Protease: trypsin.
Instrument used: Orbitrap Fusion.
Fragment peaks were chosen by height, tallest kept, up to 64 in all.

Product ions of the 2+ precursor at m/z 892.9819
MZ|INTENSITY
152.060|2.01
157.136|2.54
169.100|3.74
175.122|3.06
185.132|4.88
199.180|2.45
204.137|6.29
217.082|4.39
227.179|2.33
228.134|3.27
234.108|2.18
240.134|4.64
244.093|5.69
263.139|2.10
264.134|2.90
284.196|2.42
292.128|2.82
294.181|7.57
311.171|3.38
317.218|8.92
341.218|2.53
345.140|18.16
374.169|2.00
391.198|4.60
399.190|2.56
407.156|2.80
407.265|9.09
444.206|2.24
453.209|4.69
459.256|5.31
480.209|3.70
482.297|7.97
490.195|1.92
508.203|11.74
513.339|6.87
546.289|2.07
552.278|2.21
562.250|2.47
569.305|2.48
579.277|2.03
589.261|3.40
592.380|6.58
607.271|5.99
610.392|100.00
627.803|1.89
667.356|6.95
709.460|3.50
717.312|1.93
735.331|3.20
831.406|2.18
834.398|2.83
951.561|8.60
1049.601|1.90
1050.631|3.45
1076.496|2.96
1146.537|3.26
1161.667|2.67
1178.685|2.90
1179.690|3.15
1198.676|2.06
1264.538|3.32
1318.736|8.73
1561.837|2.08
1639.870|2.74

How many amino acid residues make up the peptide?
17 residues long.

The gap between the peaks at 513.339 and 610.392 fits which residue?
Spacing 97.053 -> proline (P), residue mass 97.053.

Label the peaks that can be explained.
317.218  y3
513.339  y5
610.392  y6
709.460  y7
951.561  y10
1050.631  y11
1178.685  y12
217.082  b2
345.140  b3
508.203  b4
607.271  b5
735.331  b6
834.398  b7
1076.496  b10
1161.667  y12-NH3
490.195  b4-H2O
589.261  b5-H2O
717.312  b6-H2O
480.209  a4
579.277  a5
228.134  int VQ
244.093  int DQ
263.139  int YV
264.134  int QY-CO
292.128  int QY
294.181  int VPP
391.198  int QYV
407.156  int DQY
407.265  int PPVL
1179.690  y12 isotope

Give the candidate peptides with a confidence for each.
- TDQYVQVGNAVPPVLGK | 99%

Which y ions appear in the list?
y3, y5, y6, y7, y10, y11 and y12.

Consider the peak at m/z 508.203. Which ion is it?
That peak, m/z 508.203, is b4: the first 4 residues (TDQY), charge 1+.

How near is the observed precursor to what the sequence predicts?
The calculated m/z is 892.9807, so the error is +1.3 ppm.

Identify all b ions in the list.
b2, b3, b4, b5, b6, b7 and b10.